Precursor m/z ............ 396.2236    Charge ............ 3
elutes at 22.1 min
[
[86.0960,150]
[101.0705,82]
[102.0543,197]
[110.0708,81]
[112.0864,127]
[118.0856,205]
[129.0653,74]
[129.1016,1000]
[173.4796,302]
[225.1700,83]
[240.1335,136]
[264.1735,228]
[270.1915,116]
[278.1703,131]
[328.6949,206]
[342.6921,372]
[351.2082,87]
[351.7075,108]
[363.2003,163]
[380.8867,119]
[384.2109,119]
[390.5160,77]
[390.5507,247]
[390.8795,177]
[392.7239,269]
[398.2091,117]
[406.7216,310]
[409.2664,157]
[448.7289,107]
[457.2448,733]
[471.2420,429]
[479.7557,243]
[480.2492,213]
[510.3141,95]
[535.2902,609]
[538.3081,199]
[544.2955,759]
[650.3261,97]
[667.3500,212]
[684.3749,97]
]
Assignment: RLREEQEKV
Assignment confidence: 0.99
Mods: none; Calculated monoisotopic mass: 1185.6466 Da; Intensity explained: 41%; Protein match: Unconventional prefoldin RPB5 interactor 1 (URI1, O94763); Protein positions: 32-40; Protein's organism: Homo sapiens; Observed mass: 1185.649 Da
Explained peaks:
m/z 535.2902: b8++
m/z 471.2420: b7++
m/z 342.6921: b5++
m/z 406.7216: b6++
m/z 390.5507: precursor-NH3+++
m/z 667.3500: b5-NH3
m/z 118.0856: y1
m/z 538.3081: b4-NH3
m/z 102.0543: imm. E
m/z 409.2664: b3-NH3
m/z 86.0960: imm. L/I
m/z 278.1703: b4++
m/z 112.0864: imm. R-NH3
m/z 398.2091: b6-NH3++
m/z 270.1915: b2
m/z 684.3749: b5
m/z 101.0705: imm. Q

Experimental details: The sample was taken from Homo sapiens. Sample details: run type: fraction series; strain: SK-N-MC expressing HLA-A*02:01; material: cells; health: Ewing sarcoma; treatment: interferon gamma; dose: 100 IU/mL; time: 24 h; extract: HLA class I peptides (bb7.2 immunoprecipitation); fraction: 10. Data were acquired on peptides that had not been treated with a protease. Run on Orbitrap Fusion, fragmented with HCD.